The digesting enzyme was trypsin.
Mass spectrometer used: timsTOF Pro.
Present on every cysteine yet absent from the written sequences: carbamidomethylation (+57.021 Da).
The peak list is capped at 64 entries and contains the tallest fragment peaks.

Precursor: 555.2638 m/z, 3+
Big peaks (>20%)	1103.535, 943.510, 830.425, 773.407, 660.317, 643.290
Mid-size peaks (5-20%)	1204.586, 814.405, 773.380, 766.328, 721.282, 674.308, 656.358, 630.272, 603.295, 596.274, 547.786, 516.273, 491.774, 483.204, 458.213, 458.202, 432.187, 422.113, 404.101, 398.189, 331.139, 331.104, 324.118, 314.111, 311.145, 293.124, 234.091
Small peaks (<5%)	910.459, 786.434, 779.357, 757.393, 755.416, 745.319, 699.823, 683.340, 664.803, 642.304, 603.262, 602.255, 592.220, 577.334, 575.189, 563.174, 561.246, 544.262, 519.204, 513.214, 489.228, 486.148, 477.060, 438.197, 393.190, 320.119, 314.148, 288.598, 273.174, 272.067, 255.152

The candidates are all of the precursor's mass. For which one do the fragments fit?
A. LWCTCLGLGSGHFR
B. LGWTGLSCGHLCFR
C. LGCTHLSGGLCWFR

Chosen: A (LWCTCLGLGSGHFR). Matched b and y ions per candidate: 10 for A, 0 for B and 2 for C.

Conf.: 0.99
Marked peaks: 422.113 int. CTC; 432.187 int. TCLG; 516.273 y_4; 561.246 b_4; 603.295 y_5; 642.304 y_6-H2O; 643.290 y_6-NH3; 660.317 y_6; 674.308 y_12-NH3 2+; 721.282 b_5; 773.407 y_7; 830.425 y_8; 943.510 y_9; 1103.535 y_10; 1204.586 y_11